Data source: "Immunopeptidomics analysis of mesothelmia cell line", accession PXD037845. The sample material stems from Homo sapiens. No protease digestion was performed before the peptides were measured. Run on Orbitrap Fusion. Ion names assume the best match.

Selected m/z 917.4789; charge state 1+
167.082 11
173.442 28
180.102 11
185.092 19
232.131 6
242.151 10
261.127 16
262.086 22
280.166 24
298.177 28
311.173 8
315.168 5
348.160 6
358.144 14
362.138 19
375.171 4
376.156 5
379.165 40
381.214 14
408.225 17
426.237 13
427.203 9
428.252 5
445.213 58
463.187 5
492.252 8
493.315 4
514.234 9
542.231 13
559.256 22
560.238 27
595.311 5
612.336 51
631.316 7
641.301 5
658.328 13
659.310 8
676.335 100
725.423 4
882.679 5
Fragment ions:
y6: 676.335
PSIM(ox) internal: 445.213
y6-CH4SO: 612.336
y3: 379.165
IPS internal: 298.177
IPS-H2O internal: 280.166
PSIM(ox)N internal: 559.256
b5-H2O: 408.225
y6-H2O: 658.328
b5: 426.237
b3: 242.151
y6-NH3: 659.310
y4: 492.252
y2: 232.131
SIM(ox) internal: 348.160
y3-CH4SO: 315.168
y4-CH4SO: 428.252
IM(ox)N internal: 375.171
y7-CH4SO: 725.423
Proposed peptide: GAIPSIM(ox)NV (near certain)
Error: +3.1 ppm; Intensity explained: 62%; Bond coverage: 4 of 8; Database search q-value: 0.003; Observed mass: 916.472 Da; Order not fixed by the main ion series: G1-I3, P4-S5, N8-V9